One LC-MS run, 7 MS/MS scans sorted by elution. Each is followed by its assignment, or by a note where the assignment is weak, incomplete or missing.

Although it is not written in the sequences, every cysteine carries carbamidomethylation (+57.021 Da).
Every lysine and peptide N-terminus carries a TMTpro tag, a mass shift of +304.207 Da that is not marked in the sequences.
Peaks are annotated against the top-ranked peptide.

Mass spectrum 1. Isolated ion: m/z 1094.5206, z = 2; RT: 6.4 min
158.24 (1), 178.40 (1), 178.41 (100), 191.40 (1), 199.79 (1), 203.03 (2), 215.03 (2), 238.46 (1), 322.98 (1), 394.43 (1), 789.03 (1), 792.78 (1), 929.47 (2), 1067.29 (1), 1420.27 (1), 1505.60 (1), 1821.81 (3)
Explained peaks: no assignments
Hits: unassigned

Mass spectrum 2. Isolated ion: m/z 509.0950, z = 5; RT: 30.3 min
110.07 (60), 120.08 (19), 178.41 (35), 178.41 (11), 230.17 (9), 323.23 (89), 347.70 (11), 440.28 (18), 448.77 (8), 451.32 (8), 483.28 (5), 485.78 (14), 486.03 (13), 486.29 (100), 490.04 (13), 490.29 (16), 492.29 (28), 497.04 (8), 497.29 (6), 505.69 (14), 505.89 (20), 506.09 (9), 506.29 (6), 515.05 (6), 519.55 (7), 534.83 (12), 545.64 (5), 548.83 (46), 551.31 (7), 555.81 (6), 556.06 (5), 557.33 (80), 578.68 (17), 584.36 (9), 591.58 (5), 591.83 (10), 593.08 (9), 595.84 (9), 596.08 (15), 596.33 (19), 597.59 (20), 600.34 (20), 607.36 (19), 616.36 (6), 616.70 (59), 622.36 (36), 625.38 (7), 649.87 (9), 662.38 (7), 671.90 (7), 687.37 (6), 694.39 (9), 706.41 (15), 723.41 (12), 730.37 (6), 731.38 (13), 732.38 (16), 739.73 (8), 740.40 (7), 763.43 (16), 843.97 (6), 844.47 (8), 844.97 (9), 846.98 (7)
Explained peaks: no assignments
Hits: unknown

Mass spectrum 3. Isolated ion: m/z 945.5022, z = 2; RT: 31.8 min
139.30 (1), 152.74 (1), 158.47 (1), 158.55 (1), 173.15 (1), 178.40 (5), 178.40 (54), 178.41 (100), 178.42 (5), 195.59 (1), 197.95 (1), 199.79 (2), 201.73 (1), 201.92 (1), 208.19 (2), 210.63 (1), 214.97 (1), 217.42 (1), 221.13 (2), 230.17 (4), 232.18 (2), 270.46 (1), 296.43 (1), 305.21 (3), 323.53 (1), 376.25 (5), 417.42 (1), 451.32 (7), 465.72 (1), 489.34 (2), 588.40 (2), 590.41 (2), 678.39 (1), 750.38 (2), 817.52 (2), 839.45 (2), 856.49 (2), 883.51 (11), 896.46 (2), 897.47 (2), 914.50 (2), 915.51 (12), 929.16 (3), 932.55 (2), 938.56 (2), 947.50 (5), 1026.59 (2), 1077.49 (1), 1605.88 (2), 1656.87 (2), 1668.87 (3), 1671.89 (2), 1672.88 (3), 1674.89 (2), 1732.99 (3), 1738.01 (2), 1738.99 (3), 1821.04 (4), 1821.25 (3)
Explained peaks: no assignments
Hits: unassigned

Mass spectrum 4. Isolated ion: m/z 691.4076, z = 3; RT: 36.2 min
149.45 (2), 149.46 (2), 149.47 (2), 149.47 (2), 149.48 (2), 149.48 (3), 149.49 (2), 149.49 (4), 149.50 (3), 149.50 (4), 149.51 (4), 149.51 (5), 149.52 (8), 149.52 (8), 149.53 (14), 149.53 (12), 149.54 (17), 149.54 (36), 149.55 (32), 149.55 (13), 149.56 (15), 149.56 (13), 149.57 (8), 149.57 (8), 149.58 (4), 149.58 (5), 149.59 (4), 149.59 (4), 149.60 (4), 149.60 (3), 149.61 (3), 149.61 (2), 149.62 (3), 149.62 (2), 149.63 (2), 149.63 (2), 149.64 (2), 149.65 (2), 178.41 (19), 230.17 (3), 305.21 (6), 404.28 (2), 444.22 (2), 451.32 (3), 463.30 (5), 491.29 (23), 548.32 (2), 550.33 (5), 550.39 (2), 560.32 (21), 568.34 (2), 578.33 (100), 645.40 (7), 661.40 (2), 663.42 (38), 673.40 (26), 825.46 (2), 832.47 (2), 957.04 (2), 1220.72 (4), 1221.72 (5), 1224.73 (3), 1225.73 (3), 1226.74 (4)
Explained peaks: no assignments
Hits: no confident match

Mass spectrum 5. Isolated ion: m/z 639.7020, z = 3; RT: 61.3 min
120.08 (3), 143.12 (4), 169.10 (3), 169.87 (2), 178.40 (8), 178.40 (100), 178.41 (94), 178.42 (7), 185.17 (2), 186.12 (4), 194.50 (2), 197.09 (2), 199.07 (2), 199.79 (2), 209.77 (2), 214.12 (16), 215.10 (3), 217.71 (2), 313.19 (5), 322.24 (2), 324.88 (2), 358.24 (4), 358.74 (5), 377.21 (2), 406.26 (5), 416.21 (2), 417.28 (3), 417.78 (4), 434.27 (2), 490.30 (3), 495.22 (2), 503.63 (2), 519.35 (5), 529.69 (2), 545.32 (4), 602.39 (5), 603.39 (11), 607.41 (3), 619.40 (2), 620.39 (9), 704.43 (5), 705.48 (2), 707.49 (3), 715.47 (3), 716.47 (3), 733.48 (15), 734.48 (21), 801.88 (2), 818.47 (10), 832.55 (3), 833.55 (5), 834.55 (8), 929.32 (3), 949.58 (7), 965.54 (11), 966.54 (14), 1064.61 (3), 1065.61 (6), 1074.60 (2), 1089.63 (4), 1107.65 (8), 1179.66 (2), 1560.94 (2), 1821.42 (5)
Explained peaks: no assignments
Hits: unknown

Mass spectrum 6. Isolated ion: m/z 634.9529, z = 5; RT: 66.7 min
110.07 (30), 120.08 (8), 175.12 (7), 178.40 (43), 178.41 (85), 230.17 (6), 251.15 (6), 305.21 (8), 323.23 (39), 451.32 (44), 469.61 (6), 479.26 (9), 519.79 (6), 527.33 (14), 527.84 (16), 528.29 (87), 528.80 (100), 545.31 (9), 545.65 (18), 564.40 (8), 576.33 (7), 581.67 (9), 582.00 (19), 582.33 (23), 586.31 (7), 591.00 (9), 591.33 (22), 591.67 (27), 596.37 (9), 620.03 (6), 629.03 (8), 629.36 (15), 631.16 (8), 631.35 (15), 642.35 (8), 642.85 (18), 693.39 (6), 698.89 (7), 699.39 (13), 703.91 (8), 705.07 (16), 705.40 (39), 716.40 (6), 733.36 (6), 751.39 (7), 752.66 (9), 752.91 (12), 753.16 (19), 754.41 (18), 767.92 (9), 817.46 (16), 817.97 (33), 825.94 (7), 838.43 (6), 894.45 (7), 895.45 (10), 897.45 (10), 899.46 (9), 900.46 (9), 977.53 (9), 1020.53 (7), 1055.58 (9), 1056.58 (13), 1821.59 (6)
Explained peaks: no assignments
Hits: no reliable match

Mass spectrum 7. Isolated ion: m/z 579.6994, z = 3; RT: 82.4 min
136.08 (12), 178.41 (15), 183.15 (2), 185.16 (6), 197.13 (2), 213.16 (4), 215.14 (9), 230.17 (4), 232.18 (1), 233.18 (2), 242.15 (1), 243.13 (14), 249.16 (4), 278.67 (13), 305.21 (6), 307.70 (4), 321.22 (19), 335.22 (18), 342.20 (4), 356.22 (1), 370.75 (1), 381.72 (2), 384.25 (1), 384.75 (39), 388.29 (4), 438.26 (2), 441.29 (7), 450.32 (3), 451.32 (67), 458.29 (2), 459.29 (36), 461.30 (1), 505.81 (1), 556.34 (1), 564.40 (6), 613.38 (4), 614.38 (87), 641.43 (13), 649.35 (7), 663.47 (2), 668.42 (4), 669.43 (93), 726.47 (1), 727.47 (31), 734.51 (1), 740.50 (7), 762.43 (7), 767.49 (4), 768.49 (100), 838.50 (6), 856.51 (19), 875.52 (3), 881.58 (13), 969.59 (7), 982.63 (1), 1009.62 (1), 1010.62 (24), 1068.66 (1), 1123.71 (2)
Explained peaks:
451.32 → y(1)
614.38 → y(2)
307.70 → y(2)²⁺
727.47 → y(3)
856.51 → y(4)
969.59 → y(5)
1068.66 → y(6)
459.29 → b(2)
556.34 → b(3)
669.43 → b(4)
768.49 → b(5)
881.58 → b(6)
1010.62 → b(7)
1123.71 → b(8)
838.50 → y(4)-H2O
641.43 → a(4)
740.50 → a(5)
982.63 → a(7)
185.16 → int. IV-CO
213.16 → int. IV
215.14 → int. IE-CO
243.13 → int. IE
342.20 → int. VIE
356.22 → int. IEL
136.08 → immonium Y
305.21 → whole tag
Hits: {"PGPIVIELYK": "strong"}
Matched intensity: 76%
Backbone bonds with an ion: 8 of 9

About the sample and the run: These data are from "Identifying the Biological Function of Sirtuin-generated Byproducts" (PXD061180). The sample was obtained from Homo sapiens. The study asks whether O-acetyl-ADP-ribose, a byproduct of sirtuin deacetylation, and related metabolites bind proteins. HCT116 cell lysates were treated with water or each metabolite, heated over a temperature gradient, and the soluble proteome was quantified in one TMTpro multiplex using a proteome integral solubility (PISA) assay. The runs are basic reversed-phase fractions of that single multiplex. Recorded for this sample: strain: HCT116; material: cell lysate; extract: soluble fraction after 48-58 °C heat gradient; multiplexed treatments: water control, O-acetyl-ADP-ribose, ADP-ribose, nicotinamide, NAD, AMP (1 mM each). Protein digestion was performed with trypsin. For these measurements the instrument was Orbitrap Fusion Lumos and fragmentation was done by HCD.